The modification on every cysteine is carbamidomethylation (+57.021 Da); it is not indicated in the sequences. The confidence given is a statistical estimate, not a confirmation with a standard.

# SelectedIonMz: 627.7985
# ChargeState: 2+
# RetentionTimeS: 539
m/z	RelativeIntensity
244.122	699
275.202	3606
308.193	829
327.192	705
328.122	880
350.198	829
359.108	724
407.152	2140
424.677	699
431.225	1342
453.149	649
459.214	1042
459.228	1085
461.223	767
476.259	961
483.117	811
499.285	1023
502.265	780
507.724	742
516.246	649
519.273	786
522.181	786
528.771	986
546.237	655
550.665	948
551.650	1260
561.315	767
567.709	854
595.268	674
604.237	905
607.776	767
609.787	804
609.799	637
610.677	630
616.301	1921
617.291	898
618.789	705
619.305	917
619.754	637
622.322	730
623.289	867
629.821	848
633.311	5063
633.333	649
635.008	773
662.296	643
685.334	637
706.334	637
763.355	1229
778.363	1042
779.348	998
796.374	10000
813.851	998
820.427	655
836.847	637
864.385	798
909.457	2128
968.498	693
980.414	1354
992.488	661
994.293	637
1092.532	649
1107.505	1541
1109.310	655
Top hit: (pyro)-QSFLYNEDKK - high
Mods: cyclisation to pyroglutamate on the N-terminus
Calculated mass: 1253.5928 Da
Precursor error: -8.3 ppm
Cleavages seen: 6 of 9
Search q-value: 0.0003
Precursor neutral mass: 1253.582 Da
Order not fixed by the main ion series: Q1-S2, E7-D8
Interpreted peaks: y2 +KK 275.202, y4 +ED 519.273, y5 +N 633.311, y6 +Y 796.374, y7 +L 909.457, y8^2 +F 528.771, b4 459.228, b8 980.414, y5-NH3 616.301, y6-H2O 778.363, y6-NH3 779.348, b3-H2O 328.122, b9-NH3^2 546.237, a4 431.225, precursor-H2O^2 618.789, internal YNE 407.152, internal YNED 522.181

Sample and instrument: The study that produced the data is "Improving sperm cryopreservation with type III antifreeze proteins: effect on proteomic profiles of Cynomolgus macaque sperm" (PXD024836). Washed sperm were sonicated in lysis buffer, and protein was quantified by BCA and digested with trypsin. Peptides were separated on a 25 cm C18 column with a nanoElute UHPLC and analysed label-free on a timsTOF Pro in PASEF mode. Sample conditions: organism: Macaca fascicularis; material: sperm. The protease used was trypsin. Data were collected on timsTOF Pro.